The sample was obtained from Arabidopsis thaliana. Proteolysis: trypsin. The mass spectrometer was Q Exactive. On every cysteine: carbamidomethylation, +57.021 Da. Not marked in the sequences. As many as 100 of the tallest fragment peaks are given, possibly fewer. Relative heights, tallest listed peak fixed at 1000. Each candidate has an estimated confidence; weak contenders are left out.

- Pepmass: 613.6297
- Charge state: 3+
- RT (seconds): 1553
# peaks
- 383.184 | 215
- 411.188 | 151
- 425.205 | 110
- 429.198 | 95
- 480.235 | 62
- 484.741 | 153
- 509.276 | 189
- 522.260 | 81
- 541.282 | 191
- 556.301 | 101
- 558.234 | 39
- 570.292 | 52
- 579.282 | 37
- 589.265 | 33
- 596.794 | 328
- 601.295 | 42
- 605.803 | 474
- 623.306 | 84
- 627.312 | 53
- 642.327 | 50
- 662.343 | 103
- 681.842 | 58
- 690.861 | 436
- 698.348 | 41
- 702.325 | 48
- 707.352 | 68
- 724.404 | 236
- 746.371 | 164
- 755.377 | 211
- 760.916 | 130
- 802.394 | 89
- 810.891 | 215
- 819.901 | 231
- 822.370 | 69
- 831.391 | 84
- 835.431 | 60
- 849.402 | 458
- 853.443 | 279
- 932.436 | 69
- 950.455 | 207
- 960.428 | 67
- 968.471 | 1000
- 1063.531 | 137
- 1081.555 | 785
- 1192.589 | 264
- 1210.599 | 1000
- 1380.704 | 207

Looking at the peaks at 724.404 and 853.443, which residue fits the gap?
Observed 129.039, residue mass 129.043, matched to glutamate (E).

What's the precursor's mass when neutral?
1837.867 Da, which is the difference m/z − 1.00728 multiplied by 3.

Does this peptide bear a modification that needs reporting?
The answer is no.

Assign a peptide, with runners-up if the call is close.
{"AEEEGIEIDESKFTNK": "99%"}

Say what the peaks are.
509.276	y4
724.404	y6
853.443	y7
968.471	y8
484.741	y8^2+
1081.555	y9
541.282	y9^2+
1210.599	y10
605.803	y10^2+
662.343	y11^2+
1380.704	y12
690.861	y12^2+
755.377	y13^2+
819.901	y14^2+
835.431	y7-18
950.455	y8-18
1192.589	y10-18
596.794	y10-18^2+
746.371	y13-18^2+
810.891	y14-18^2+
429.198	internal EEGI